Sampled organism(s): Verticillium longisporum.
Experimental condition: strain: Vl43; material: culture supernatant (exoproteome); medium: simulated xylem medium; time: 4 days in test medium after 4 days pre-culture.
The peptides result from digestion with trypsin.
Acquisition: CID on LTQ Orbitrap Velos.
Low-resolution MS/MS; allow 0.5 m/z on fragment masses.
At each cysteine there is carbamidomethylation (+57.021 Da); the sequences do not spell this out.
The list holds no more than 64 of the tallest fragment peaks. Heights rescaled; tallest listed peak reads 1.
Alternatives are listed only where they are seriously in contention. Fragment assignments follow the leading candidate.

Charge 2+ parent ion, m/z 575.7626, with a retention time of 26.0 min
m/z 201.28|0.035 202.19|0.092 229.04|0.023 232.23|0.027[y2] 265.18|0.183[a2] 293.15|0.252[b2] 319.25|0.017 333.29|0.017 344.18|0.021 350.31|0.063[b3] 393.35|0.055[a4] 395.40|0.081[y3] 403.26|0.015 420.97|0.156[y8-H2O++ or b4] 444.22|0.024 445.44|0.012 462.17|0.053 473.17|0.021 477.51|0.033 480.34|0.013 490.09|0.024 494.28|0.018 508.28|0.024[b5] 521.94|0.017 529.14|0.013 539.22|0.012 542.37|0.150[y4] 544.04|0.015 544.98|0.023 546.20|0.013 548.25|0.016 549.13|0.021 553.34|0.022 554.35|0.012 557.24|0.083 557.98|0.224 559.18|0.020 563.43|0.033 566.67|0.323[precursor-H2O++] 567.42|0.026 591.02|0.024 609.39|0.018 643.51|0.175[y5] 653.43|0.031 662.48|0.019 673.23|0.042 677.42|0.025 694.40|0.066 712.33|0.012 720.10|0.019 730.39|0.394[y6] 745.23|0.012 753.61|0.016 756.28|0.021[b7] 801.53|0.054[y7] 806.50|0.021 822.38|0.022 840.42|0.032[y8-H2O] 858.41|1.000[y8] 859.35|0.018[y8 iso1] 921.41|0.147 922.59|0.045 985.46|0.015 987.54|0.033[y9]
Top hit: YEGASTFYGR
Probability correct: 0.99
Modified residues: none; Formula: C52H71N13O17; Calculated mass: 1149.5091 Da; Bond coverage: 8 of 9; Precursor neutral mass: 1149.511 Da